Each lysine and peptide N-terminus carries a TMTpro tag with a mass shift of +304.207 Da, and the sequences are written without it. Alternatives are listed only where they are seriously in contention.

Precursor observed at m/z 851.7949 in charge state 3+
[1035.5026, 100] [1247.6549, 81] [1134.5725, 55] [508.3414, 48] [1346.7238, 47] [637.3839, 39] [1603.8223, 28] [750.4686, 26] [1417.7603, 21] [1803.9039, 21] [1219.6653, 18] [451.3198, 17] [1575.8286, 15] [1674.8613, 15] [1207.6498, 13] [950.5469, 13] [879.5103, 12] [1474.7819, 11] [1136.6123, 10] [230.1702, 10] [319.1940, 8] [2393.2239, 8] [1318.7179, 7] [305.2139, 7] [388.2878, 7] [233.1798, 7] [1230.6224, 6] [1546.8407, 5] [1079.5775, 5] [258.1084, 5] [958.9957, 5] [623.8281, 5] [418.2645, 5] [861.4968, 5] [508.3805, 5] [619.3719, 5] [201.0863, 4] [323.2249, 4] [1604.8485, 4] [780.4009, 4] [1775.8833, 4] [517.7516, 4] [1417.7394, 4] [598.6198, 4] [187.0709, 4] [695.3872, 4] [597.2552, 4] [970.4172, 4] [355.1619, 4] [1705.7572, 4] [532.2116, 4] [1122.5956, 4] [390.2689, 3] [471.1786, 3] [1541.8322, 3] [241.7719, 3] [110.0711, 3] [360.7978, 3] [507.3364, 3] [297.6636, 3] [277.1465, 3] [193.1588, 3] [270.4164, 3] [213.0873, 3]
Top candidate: GRDSEADVLVAGEAELEGK
Certainty: confident
Alternatives: n/a
Elemental formula: C96[13C]14H183N25[15N]4O39
Precursor error: +1.9 ppm
Explained intensity: 80%
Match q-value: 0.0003
Source protein: Periaxin (Prx, O55103)
Location: 976-994
Protein's organism: Mus musculus
Residues the ladder does not order: G1-D7
Assignments:
internal AD 187.0709
internal EA 201.0863
internal AGE 258.1084
whole tag 305.2139
y3++ 319.1940
y1 451.3198
y2 508.3414
y3-H2O 619.3719
y3 637.3839
y4 750.4686
y5-H2O 861.4968
y5 879.5103
y6 950.5469
b16++ 958.9957
b7 1035.5026
b8 1134.5725
y8 1136.6123
y9 1207.6498
a9 1219.6653
b9-NH3 1230.6224
b9 1247.6549
b10 1346.7238
b11 1417.7603
b12 1474.7819
a13 1575.8286
b13 1603.8223
b14 1674.8613
b15 1803.9039

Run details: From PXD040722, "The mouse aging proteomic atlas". The sample was obtained from Mus musculus. Experimental condition: strain: C57BL/6J; genotype: wild type; mixed in run: ages 6, 15, 24 and 30 months. Peptides were generated by digestion with trypsin. Data acquired on Orbitrap Fusion Lumos.